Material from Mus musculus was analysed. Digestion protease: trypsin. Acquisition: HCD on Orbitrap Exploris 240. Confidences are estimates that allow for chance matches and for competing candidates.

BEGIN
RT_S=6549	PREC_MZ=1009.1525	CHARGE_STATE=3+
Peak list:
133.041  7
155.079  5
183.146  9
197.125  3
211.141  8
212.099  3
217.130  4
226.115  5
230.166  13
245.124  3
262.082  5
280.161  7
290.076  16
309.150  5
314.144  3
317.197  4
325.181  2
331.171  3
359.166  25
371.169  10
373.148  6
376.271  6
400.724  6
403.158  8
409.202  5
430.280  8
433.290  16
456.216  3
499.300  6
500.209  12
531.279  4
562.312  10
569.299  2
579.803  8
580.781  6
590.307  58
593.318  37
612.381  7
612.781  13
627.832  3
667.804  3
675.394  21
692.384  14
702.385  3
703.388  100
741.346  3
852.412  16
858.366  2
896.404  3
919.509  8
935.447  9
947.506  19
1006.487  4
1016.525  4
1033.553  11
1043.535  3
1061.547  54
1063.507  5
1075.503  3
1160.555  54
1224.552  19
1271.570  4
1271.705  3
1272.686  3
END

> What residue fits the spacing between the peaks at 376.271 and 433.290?
They sit 57.019 apart, and that matches glycine (G) (residue mass 57.021).

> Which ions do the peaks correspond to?
y(1) +K(+229.16) = 376.271 | y(2) +G = 433.290 | y(3) +C(+57.02) = 593.318 | y(4) +V = 692.384 | y(5) +C(+57.02) = 852.412 | y(9) = 1224.552 | y(9)++ = 612.781 | b(1) +(+229.16)-S = 317.197 | b(2) +L = 430.280 | b(3) +C(+57.02) = 590.307 | b(4) +I = 703.388 | b(6) +PF = 947.506 | b(7) +N = 1061.547 | y(6)-CH4SO = 935.447 | y(7)-CH4SO = 1006.487 | y(8)-CH4SO = 1063.507 | y(9)-CH4SO = 1160.555 | y(9)-CH4SO++ = 580.781 | b(7)-H2O = 1043.535 | a(3) = 562.312 | a(4) = 675.394 | a(6) = 919.509 | a(7) = 1033.553 | internal PG = 155.079 | internal IP-CO = 183.146 | internal IP = 211.141 | internal NP = 212.099 | internal PF-CO = 217.130 | internal QP = 226.115 | internal PF = 245.124 | internal C(+57.02)E-CO = 262.082 | internal C(+57.02)E = 290.076 | internal NPL = 325.181 | internal PFN = 359.166 | internal C(+57.02)IP = 371.169 | internal PGAM(+15.99) = 373.148 | internal LC(+57.02)E = 403.158 | internal PFNP = 456.216 | internal PLC(+57.02)E = 500.209 | internal PFNPL = 569.299 | internal PLC(+57.02)ELQ = 741.346 | C(cam) immonium = 133.041 | cleaved tag = 230.166

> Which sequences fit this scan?
(+229.16)-SLC(+57.02)IPFNPLC(+57.02)ELQPGAM(+15.99)C(+57.02)VC(+57.02)GK(+229.16)
Certainty: 99%

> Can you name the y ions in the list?
y1, y2, y3, y4, y5 and y9.

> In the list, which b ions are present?
b1, b2, b3, b4, b6 and b7.